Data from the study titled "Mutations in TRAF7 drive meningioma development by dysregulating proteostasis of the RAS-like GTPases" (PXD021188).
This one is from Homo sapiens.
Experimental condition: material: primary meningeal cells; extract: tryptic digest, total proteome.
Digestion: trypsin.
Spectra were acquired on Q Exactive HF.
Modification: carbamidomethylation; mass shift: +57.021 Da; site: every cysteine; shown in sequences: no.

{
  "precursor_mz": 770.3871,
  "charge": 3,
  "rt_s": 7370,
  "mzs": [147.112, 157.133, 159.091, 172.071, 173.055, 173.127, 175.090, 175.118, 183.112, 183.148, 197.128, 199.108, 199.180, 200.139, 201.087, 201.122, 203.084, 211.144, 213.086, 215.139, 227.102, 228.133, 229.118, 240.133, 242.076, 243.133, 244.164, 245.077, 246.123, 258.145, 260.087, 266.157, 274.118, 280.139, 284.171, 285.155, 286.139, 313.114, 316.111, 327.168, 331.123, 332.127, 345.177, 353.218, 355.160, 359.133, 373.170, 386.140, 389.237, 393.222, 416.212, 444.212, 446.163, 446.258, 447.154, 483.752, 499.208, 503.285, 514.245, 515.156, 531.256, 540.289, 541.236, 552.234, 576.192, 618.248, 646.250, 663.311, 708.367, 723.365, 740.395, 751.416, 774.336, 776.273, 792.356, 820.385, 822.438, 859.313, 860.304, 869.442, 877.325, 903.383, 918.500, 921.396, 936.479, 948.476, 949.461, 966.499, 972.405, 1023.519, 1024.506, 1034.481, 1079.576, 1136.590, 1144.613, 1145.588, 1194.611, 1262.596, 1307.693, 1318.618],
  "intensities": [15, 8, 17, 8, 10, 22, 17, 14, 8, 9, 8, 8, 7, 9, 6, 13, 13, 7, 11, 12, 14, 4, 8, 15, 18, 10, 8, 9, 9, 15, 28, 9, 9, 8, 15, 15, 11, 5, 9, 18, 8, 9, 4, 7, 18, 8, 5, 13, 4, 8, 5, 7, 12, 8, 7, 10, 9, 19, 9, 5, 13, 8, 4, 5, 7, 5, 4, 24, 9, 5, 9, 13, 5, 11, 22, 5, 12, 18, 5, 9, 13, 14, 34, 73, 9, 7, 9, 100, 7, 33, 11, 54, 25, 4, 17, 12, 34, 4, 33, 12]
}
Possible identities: {"GDSLASWDGILDLPEQNTIHK": 0.99}
Modified residues: none | Elemental formula: C101H157N27O35 | Theoretical neutral mass: 2308.1335 Da | Error: +2.6 ppm | Explained intensity: 31% | Taxon: Homo sapiens | Precursor neutral mass: 2308.139 Da
Annotation: 147.112 [y1]; 159.091 [immonium W]; 173.055 [b2]; 242.076 [b3-H2O]; 260.087 [b3]; 284.171 [y2]; 286.139 [DGI internal]; 345.177 [a4]; 355.160 [b4-H2O]; 359.133 [WDG internal]; 373.170 [b4]; 416.212 [a5]; 444.212 [b5]; 446.163 [SWDG internal]; 483.752 [y8++]; 540.289 [y9++]; 740.395 [y6]; 869.442 [y7]; 948.476 [y8-H2O]; 949.461 [y8-NH3]; 966.499 [y8]; 1079.576 [y9]; 1194.611 [y10]; 1307.693 [y11]